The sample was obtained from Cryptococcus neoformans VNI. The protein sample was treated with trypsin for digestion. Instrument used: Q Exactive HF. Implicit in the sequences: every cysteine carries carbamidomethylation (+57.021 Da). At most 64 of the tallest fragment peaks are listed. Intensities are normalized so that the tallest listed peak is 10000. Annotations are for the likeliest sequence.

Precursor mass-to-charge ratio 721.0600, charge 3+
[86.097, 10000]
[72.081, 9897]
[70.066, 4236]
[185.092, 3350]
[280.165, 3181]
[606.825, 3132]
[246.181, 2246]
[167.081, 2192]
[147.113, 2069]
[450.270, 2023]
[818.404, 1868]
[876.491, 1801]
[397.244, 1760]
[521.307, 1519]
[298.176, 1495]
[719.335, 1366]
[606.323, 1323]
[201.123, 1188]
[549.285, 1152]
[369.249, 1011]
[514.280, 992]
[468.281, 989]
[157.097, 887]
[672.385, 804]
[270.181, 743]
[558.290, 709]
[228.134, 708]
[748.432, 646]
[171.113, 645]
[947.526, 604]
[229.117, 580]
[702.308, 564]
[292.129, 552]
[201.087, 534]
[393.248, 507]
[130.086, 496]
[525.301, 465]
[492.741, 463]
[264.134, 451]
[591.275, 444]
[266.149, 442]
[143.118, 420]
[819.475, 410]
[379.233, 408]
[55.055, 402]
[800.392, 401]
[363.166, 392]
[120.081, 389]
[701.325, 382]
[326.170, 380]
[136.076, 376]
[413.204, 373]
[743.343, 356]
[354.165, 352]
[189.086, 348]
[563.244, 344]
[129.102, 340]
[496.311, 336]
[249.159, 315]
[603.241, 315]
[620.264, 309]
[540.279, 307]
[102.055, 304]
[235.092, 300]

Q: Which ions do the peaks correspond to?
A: 147.113 y1 +K, 246.181 y2 +V, 393.248 y3 +F, 450.270 y4 +G, 521.307 y5 +A, 748.432 y7 +NI, 819.475 y8 +A, 876.491 y9 +G, 947.526 y10 +A, 672.385 y14++, 292.129 b2 +QY, 363.166 b3 +A, 563.244 b5 +EA, 620.264 b6 +G, 719.335 b7 +V, 818.404 b8 +V, 129.102 y1-H2O, 130.086 y1-NH3, 603.241 b6-NH3, 701.325 b7-H2O, 702.308 b7-NH3, 800.392 b8-H2O, 264.134 a2, 143.118 internal-VA-CO, 157.097 internal-GV, 167.081 internal-PS-H2O, 171.113 internal-VA, 185.092 internal-PS, 201.087 internal-AE, 201.123 internal-SL, 228.134 internal-NI, 280.165 internal-PSL-H2O, 298.176 internal-PSL, 397.244 internal-VPSL, 468.281 internal-PSLVA, 525.301 internal-PSLVAG, 70.066 Imm-P, 72.081 Imm-V, 86.097 Imm-L/I, 102.055 Imm-E, 120.081 Imm-F, 136.076 Imm-Y

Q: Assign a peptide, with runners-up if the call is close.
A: QYAEAGVVPSLVAGANIAGFVK
Reliability: confident

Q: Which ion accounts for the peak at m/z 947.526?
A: The identity of the m/z 947.526 peak is y10: the last 10 residues (AGANIAGFVK), charge 1+.